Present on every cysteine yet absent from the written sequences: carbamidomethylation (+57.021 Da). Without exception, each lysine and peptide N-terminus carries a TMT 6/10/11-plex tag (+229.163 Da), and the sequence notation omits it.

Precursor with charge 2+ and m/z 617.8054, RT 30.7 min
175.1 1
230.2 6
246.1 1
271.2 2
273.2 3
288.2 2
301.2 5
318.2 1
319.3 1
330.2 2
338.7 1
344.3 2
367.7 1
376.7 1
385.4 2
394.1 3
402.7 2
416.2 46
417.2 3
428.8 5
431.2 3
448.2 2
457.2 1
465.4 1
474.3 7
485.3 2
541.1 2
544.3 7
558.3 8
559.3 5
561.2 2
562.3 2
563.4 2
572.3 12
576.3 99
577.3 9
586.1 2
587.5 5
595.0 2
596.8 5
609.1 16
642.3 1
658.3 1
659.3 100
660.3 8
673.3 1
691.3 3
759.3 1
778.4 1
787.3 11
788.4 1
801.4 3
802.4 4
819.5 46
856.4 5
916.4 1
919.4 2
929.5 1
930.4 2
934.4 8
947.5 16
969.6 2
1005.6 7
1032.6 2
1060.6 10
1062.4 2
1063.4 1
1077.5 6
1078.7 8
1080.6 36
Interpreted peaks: y3+ +CIR (448.2); y4+ +Q (576.3); y5+ +D (691.3); y6+ +Q (819.5); y7+ +D (934.4); b1+ +A (301.2); b2+ +D (416.2); b3+ +Q (544.3); b4+ +D (659.3); b5+ +Q (787.3); b6+ +C (947.5); b7+ +I (1060.6); y2-NH3+ (271.2); y3-NH3+ (431.2); y4-H2O+ (558.3); y6-H2O+ (801.4); y6-NH3+ (802.4); a1+ (273.2); a6+ (919.4); a7+ (1032.6); precursor-H2O++ (609.1); b2+ M+1 (417.2); y4+ M+1 (577.3); b4+ M+1 (660.3); b5+ M+1 (788.4)
Interpretation: ADQDQCIR (confident, 99%)
Mods: only the fixed ones
Formula: C46[13C]4H84N15[15N]O18S
Calculated mass: 1233.5975 Da
Error: -1.0 ppm
Matched intensity: 72%
Backbone bonds with an ion: 7 of 7
Protein match: Haptoglobin (HP, P00738)
Location: 304-311
Taxon: Homo sapiens
Specificity: one end was not made by the enzyme
Order taken from the database: none

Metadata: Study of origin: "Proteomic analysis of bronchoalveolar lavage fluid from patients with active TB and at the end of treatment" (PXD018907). The analysed material came from Homo sapiens. Exploratory study of the host proteome in bronchoalveolar lavage fluid supernatant from tuberculosis patients, comparing active pretreatment TB cases with clinically cured patients at the end of standard 6-month therapy (one of whom later relapsed). All ten patient samples were multiplexed in a single TMT 10-plex set and fractionated into 10 fractions before LC-MS. BALF supernatant filtered, concentrated, albumin/IgG depleted, acetone precipitated, FASP trypsin digestion, TMT 10-plex labelling, pooled, C18 StageTip high-pH fractionation (10 fractions); nanoLC C18, Orbitrap Fusion Lumos, positive DDA SPS-MS3. Sample conditions: material: bronchoalveolar lavage fluid supernatant; mixed groups: active TB pretreatment and end of treatment in one TMT set; extract: albumin and IgG depleted, C18 StageTip fractionated peptides; fraction: fraction 1. The sample was digested using trypsin. Tandem mass spectra were obtained on Orbitrap Fusion Lumos by means of CID fragmentation. MS2 resolution: low (0.5 m/z tolerance).